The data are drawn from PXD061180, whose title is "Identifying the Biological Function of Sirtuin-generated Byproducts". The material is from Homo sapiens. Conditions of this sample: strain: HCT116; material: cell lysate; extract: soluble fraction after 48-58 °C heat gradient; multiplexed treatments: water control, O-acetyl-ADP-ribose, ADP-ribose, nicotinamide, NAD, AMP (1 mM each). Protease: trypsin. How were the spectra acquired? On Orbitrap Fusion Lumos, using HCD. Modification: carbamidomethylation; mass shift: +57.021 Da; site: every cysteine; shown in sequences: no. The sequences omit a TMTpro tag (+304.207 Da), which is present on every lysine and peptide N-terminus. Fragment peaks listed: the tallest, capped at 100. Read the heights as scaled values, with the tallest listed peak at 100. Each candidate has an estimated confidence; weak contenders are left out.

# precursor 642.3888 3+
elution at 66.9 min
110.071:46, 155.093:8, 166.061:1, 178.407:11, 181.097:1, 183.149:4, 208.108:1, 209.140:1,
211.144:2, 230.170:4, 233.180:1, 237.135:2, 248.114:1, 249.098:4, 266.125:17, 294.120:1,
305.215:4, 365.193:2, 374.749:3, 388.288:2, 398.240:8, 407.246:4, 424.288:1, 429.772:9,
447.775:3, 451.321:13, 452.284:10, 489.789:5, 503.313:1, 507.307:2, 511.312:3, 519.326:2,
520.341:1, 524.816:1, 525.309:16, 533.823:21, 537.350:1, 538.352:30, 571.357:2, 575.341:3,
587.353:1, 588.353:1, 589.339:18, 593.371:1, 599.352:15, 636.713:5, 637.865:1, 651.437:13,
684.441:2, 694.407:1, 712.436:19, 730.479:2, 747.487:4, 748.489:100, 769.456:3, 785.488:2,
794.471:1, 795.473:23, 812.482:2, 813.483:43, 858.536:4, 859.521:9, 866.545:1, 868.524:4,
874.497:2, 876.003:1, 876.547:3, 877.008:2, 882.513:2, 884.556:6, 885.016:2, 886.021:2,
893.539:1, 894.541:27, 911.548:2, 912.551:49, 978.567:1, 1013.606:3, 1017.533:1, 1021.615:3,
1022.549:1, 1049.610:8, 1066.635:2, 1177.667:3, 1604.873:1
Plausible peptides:
#1 FFLTVHQPLSK 0.99
Elemental formula: C80[13C]14H147N17[15N]4O21
Monoisotopic mass: 1924.1431 Da
Precursor mass error: +0.7 ppm
Matched intensity: 80%
Backbone bonds with an ion: 10 of 10
From protein: Proepiregulin (EREG, O14944)
Protein positions: 106-116
Species: Homo sapiens
Observed mass: 1924.145 Da
Residues the ladder does not order: none
Peak assignments:
* 110.07 = Imm-H
* 183.15 = int(PL-CO)
* 209.14 = int(VH-CO)
* 211.14 = int(PL)
* 237.14 = int(VH)
* 266.13 = int(HQ)
* 305.22 = cleaved tag
* 365.19 = int(VHQ)
* 374.75 = y4^2
* 424.29 = a1
* 429.77 = y5-H2O^2
* 451.32 = y1
* 452.28 = b1
* 507.31 = y6^2
* 520.34 = y2-H2O
* 525.31 = b6^2
* 538.35 = y2
* 571.36 = a2
* 589.34 = b7^2
* 599.35 = b2
* 636.71 = precursor-NH3^3
* 637.87 = b8^2
* 651.44 = y3
* 684.44 = a3
* 694.41 = b9^2
* 712.44 = b3
* 730.48 = y4-H2O
* 748.49 = y4
* 785.49 = a4
* 795.47 = b4-H2O
* 813.48 = b4
* 858.54 = y5-H2O
* 859.52 = y5-NH3
* 876.55 = y5
* 884.56 = a5
* 894.54 = b5-H2O
* 912.55 = b5
* 1013.61 = y6
* 1021.62 = a6
* 1049.61 = b6
* 1177.67 = b7